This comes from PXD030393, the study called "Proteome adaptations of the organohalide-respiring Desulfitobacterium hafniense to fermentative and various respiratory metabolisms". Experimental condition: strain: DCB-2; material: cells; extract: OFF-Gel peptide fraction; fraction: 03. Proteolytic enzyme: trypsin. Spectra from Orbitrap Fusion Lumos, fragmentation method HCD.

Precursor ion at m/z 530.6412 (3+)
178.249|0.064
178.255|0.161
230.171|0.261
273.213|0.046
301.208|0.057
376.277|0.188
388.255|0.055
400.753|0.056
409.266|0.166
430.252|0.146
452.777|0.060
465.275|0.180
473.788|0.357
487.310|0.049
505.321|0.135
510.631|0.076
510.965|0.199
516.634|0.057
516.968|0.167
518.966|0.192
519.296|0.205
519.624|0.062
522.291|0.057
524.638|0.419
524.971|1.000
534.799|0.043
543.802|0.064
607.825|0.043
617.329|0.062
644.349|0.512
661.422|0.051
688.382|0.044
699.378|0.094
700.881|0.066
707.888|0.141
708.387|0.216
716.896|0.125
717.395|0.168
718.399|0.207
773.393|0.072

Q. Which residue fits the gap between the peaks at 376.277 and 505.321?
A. The gap comes to 129.044. The residue that fits is glutamate (E), residue mass 129.043.

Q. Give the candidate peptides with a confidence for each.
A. (+229.16)-AEVDERREK(+229.16) - 99%

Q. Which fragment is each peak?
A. tag ion 230.17; a1 273.21; b1 301.21; y1 376.28; y4-NH3^2 400.75; y4^2 409.27; b2 430.25; y5-NH3^2 465.28; y5^2 473.79; y2-H2O 487.31; y2 505.32; y6-H2O^2 522.29; precursor-H2O^3 524.64; precursor-NH3^3 524.97; b8^2 607.83; b4 644.35; y3 661.42; b5 773.39

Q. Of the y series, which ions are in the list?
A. y1, y2, y3, y4 and y5.

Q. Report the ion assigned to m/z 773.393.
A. You are looking at b5 at m/z 773.393, which corresponds to the first 5 residues (AEVDE), charge 1+.

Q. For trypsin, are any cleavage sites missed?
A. missed=2; after R6 and R7.